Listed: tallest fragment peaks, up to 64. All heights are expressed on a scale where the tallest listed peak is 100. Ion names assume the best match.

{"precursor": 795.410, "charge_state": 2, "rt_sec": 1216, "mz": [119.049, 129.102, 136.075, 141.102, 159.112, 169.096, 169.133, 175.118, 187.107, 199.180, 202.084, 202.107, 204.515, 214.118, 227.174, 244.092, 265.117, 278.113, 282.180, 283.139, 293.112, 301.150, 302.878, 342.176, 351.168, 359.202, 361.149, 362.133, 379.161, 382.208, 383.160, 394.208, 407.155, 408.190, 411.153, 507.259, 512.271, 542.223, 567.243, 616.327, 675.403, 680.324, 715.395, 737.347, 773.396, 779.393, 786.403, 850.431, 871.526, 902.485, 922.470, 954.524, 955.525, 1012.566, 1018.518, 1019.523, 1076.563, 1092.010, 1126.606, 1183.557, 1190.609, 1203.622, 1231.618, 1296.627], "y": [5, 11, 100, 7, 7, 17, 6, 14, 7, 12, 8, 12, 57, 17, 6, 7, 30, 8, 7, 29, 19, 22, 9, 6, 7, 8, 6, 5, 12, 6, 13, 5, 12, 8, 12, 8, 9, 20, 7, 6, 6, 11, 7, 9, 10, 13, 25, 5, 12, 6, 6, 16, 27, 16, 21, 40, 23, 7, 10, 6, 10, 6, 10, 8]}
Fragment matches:
- y1-H2O, 129.102
- y2-NH3, 187.107
- b2, 214.118
- b3-H2O, 283.139
- b3, 301.150
- y3, 351.168
- b4-H2O, 382.208
- y5, 567.243
- y6-CH4SO, 616.327
- y6, 680.324
- y7-CH4SO, 715.395
- y7, 779.393
- precursor-H2O++, 786.403
- y10-CH4SO, 1012.566
- y10, 1076.563
- y11-CH4SO, 1126.606
- y11, 1190.609
Plausible peptides:
1. VNSVNPTVVLTDM(+15.99)GK (confidence 99%)
Mods: oxidation on M13 | Elemental formula: C67H116N18O24S | Calculated mass: 1588.8131 Da | Share of listed intensity explained: 26% | Cleavages seen: 8 of 14 | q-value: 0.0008 | Protein: Carbonyl reductase [NADPH] 2 (Cbr2, P08074) | Residues: 174-188 | Order not shown by the fragments: V1-N2, P6-V8, T11-D12, M13-K15
Likely interfering peptide: YEGGYPALTEVM(+15.99)NK, 2+, precursor 794.37. Ions: b2 293.112, b4 407.155, y3 408.190, y4 507.259, y6 737.347, y7 850.431, y9 1018.518

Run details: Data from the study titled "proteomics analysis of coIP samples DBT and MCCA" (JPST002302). The sample derives from Mus musculus. For digestion, trypsin was used. MS2 spectra: HCD, acquired on Q Exactive.